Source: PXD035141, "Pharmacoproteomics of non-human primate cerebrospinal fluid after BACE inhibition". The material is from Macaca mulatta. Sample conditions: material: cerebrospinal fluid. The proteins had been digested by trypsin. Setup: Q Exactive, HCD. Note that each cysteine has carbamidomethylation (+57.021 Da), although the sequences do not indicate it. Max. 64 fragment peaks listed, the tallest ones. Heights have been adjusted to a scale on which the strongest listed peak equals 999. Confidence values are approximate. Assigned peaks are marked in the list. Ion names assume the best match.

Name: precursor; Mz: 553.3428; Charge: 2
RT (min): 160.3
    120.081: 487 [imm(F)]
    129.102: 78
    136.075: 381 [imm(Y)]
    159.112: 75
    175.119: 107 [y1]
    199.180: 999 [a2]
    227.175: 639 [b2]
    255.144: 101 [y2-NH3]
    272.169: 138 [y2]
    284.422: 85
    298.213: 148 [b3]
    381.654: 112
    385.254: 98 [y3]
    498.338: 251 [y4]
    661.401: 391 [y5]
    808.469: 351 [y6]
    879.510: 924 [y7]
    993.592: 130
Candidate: ILAFYLLPR
Reliability: high
PTMs: none; Elemental formula: C56H88N12O11; Calculated monoisotopic mass: 1104.6696 Da; Precursor mass error: +1.4 ppm; Bonds covered: 7 of 8; From protein: Complement C3 (LOC714514, A0A5F7ZKP5); Protein's organism: Macaca mulatta; Neutral mass: 1104.671 Da